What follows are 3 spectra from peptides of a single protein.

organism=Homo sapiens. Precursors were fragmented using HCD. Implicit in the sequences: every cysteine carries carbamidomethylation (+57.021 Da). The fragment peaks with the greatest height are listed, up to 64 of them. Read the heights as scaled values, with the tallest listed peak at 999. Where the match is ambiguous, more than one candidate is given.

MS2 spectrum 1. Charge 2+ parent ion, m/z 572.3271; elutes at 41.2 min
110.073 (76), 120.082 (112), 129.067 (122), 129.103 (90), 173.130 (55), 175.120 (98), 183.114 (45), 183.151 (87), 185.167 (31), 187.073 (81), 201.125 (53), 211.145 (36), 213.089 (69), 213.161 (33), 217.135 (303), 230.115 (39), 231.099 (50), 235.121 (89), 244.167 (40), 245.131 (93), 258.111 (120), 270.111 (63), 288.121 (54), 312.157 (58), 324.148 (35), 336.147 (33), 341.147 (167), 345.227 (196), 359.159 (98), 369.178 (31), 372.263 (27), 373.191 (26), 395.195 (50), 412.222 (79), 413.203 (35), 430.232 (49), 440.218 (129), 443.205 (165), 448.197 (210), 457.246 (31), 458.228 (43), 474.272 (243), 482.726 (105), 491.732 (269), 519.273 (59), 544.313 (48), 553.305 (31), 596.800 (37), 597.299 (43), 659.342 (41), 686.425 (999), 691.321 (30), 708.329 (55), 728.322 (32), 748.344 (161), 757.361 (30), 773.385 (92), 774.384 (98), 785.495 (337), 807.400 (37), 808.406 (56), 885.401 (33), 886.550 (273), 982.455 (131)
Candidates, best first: {"AGETVLVEGLR": "high, 99%"}
Ion assignments:
- y6, 686.425
- y7, 785.495
- y8, 886.550
- y4, 474.272
- y3, 345.227
- b4-18, 341.147
- b5-18, 440.218
- b2, 129.067
- b3, 258.111
- y1, 175.120
- b4, 359.159
- internal GE, 187.073
- internal ET-18, 213.089
- internal GET-18, 270.111
- internal TV-28, 173.130
- internal GET, 288.121
- internal TV, 201.125
- internal ET, 231.099
- a5, 430.232
- internal TV-18, 183.114
- b5, 458.228
- a3, 230.115
- internal VL, 213.161
- y4-17, 457.246
- internal VL-28, 185.167
- b6-18, 553.305

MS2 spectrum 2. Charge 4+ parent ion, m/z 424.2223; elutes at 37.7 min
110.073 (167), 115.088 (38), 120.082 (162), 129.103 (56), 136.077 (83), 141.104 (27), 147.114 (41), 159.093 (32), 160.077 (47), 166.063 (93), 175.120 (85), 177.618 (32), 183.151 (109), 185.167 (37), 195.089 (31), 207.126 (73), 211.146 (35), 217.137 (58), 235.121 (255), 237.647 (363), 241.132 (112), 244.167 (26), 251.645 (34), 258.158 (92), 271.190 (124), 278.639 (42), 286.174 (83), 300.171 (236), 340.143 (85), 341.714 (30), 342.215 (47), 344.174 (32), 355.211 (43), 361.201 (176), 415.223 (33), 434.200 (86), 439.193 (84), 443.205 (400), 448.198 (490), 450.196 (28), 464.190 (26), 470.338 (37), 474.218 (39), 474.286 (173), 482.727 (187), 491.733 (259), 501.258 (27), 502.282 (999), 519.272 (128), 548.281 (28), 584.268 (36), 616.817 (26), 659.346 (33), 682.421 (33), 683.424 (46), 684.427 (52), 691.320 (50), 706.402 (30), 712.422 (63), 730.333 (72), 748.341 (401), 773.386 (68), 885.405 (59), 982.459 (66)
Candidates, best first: {"TRPFPIPHGGDGTWR": "high, 99%"}
Ion assignments:
- b4, 502.282
- y7, 748.341
- y8^2, 443.205
- y9^2, 491.733
- internal PH, 235.121
- b5^2, 300.171
- y9-18^2, 482.727
- y2, 361.201
- a4, 474.286
- immonium H, 110.073
- immonium F, 120.082
- y4, 519.272
- b2-17, 241.132
- internal PI-28, 183.151
- b2, 258.158
- y8-18^2, 434.200
- y1, 175.120
- internal PH-28, 207.126
- y7-18, 730.333
- y9, 982.459
- b6, 712.422
- y8, 885.405
- a6, 684.427
- y6, 691.320
- b3, 355.211
- internal PI, 211.146
- b4^2, 251.645
- y2-17, 344.174
- immonium W, 159.093
- internal HG, 195.089
- y4-18, 501.258
- internal PHGGD, 464.190
- b12^2, 616.817

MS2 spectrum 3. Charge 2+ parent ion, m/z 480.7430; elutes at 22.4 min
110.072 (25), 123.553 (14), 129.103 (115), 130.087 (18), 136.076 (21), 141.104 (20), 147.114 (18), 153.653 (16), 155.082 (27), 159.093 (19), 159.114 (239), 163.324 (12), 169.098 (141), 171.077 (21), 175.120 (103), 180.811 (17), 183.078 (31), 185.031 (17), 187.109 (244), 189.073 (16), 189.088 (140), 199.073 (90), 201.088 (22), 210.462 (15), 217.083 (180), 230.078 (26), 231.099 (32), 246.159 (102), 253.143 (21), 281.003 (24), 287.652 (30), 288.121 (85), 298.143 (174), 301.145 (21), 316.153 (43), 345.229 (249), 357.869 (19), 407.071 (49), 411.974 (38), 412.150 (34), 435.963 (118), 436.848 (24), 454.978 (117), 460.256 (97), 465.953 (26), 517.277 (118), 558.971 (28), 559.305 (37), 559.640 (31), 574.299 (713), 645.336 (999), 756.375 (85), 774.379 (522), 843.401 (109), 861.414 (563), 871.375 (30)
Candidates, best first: {"VSEAGGDVAR": "high, 99%"}
Ion assignments:
- y7, 645.336
- y6, 574.299
- y9, 861.414
- y8, 774.379
- y3, 345.229
- b2, 187.109
- a2, 159.114
- internal SE, 217.083
- b3-18, 298.143
- b2-18, 169.098
- internal SE-28, 189.088
- y5, 517.277
- y9-18, 843.401
- y1, 175.120
- y2, 246.159
- y4, 460.256
- internal SE-18, 199.073
- internal SEA, 288.121
- y8-18, 756.375
- b3, 316.153
- internal EA-18, 183.078
- y6^2, 287.652
- internal GGD, 230.078
- internal EA, 201.088

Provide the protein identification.
Probable N-acetyltransferase 16 (NAT16, Q8N8M0).

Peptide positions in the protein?
AGETVLVEGLR (115-125), VSEAGGDVAR (216-225), TRPFPIPHGGDGTWR (281-295).

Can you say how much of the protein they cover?
The coverage comes to 36 of 369 residues, or 10%.